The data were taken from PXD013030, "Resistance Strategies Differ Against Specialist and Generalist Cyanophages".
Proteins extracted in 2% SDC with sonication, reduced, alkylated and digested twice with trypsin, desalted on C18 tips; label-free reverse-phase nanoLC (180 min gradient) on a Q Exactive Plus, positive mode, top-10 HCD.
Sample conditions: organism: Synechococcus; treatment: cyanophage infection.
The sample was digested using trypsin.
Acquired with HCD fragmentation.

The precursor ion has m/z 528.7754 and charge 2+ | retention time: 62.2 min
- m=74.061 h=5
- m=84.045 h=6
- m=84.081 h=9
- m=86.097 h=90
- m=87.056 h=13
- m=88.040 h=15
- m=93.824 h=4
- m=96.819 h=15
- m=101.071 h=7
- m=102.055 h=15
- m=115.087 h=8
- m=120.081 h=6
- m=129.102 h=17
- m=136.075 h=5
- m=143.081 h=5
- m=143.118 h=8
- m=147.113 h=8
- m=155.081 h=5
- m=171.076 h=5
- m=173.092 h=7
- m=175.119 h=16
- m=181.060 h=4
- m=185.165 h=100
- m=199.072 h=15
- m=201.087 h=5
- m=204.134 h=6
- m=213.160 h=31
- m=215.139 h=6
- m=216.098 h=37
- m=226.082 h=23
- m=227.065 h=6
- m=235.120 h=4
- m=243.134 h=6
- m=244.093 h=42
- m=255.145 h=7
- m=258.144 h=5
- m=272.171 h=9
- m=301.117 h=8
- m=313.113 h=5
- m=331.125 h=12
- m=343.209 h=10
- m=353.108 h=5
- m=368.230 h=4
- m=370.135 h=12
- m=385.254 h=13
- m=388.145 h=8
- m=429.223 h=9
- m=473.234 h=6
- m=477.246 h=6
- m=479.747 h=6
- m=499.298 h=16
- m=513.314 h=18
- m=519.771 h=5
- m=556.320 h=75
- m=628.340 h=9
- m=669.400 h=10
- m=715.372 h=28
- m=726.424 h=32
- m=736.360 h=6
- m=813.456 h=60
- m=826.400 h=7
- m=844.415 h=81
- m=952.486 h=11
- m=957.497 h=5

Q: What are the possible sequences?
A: NESGIGGVAPR
Certainty: 0.99

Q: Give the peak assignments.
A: E-H2O immonium 84.045, L/I immonium 86.097, a1 87.056, E immonium 102.055, y1 175.119, a2 216.098, b2-H2O 226.082, b2-NH3 227.065, b2 244.093, y2-NH3 255.145, internal-SGI 258.144, y2 272.171, b3-H2O 313.113, b3 331.125, y3 343.209, b4-H2O 370.135, b4 388.145, y5 499.298, precursor-H2O^2+ 519.771, y6 556.320, y7 669.400, y8 726.424, y9 813.456
Further peaks fit a co-eluting peptide: VIESDQPLR, charge 2, m/z 528.79; its peaks: b2 213.160, y3 385.254, y4 513.314, y5 628.340, y6 715.372, y7 844.415, y8 957.497